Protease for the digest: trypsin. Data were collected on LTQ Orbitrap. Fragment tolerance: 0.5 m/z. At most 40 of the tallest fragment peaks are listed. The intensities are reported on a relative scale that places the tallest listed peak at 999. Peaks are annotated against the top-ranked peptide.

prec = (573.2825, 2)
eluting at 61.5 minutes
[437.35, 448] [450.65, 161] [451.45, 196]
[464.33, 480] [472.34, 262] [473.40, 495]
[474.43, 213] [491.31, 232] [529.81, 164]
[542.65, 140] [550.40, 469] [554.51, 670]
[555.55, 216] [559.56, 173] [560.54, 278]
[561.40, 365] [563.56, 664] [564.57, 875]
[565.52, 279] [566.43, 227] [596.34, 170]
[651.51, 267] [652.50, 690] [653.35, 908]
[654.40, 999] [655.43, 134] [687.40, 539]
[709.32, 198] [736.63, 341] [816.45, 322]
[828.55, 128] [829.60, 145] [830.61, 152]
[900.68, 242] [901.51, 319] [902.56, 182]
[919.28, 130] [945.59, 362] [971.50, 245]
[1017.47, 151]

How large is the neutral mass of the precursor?
Take the m/z, subtract 1.00728, multiply what remains by 2, and you get 1144.550 Da.

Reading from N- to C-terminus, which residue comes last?
Arginine, i.e. R.

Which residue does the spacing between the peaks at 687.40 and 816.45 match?
Observed difference: 129.05. Matching residue: glutamate (E). Residue mass: 129.04.

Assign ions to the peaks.
437.35  y(3)
473.40  y(7)^2
529.81  y(8)^2
550.40  y(4)
564.57  precursor-H2O^2
596.34  b(5)
687.40  y(5)
709.32  b(6)
816.45  y(6)
945.59  y(7)
971.50  b(8)

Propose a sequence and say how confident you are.
SLEEHIFDR (very strong, 99%)

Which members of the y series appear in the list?
y3, y4, y5, y6, y7 and y8.

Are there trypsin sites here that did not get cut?
None.

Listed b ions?
b5, b6 and b8.